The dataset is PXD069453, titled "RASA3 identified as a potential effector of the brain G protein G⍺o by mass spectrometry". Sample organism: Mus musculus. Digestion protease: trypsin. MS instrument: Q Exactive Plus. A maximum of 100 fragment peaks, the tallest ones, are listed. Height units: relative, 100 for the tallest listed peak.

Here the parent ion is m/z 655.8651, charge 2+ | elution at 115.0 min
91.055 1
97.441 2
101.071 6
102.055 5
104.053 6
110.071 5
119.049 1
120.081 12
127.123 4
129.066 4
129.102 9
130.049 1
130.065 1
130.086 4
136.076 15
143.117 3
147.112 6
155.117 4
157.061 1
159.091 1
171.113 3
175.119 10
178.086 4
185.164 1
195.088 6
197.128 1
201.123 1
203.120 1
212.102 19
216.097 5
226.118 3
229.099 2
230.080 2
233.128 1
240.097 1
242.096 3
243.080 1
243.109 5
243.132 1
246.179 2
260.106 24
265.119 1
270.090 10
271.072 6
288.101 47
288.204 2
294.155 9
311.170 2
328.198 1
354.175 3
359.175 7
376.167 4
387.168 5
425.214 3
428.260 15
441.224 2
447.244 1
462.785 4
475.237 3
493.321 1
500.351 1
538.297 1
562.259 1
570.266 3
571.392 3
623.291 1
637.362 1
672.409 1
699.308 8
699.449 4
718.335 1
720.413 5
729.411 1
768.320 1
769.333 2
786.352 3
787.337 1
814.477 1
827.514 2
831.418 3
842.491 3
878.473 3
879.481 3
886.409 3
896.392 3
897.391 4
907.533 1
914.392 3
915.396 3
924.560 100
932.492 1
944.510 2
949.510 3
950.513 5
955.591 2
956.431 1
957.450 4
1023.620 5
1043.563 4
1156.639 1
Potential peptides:
1. (ac)-NMVPQQALVIR: fair
Annotation: y8 at 924.560 | b2 at 288.101 | a2 at 260.106 | y1 at 175.119 | b2-H2O at 270.090 | a3 at 359.175 | imm. Q at 101.071 | b2-NH3 at 271.072 | imm. M at 104.053 | b3 at 387.168 | y9 at 1023.620 | y6 at 699.449 | y8²⁺ at 462.785 | a1 at 129.066 | y5 at 571.392 | int PQ at 226.118 | int PQQA at 425.214 | int PQQ at 354.175 | y2 at 288.204 | y7 at 827.514 | y8-NH3 at 907.533 | int PQQAL at 538.297 | int PQQALV at 637.362 | int VP at 197.128 | b1 at 157.061 | y4 at 500.351